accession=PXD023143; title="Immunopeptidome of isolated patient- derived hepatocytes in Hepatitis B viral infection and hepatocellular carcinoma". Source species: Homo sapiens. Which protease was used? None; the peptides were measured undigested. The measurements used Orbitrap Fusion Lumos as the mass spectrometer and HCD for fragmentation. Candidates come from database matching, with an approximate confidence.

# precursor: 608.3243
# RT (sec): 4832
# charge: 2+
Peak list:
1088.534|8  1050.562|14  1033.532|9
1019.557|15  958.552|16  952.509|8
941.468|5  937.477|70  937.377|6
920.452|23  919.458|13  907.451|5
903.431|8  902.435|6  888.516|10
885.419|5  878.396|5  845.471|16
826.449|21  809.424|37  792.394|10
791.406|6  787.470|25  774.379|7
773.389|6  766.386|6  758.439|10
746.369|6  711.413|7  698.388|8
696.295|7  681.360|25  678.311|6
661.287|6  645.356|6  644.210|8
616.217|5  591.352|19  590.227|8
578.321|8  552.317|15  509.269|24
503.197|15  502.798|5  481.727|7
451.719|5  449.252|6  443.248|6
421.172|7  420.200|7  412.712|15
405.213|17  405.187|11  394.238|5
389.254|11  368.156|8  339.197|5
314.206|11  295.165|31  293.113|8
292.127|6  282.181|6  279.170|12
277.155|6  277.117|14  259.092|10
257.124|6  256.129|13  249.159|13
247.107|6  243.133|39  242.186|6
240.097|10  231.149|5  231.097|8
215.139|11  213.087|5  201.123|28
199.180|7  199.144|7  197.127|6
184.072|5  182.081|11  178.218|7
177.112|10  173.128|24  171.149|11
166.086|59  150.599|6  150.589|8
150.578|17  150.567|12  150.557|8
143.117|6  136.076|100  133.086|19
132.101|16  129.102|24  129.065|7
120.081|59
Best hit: KLFYEQQLF [99%]
Formula: C60H86N12O15; Calculated mass: 1214.6336 Da; Intensity explained: 37%; Protein: Kelch repeat and BTB domain-containing protein 2 (KBTBD2, Q8IY47); Position in protein: 22-30; Protein's organism: Homo sapiens; Measured neutral mass: 1214.634 Da; Residues the ladder does not order: K1-L2
Fragment assignments: F immonium = 120.081, Y immonium = 136.076, y1 = 166.086, b2 = 242.186, y2 = 279.170, b3 = 389.254, b6^2 = 405.213, internal YEQ = 421.172, b4 = 552.317, b5 = 681.360, b6-18 = 791.406, b6-17 = 792.394, b6 = 809.424, b7-18 = 919.458, b7-17 = 920.452, b7 = 937.477, b8-17 = 1033.532, b8 = 1050.562
Likely co-fragmented peptide: KFDDIRIYF/2 at m/z 608.82, with y5 = 711.413, y6 = 826.449, y7 = 941.468, y8 = 1088.534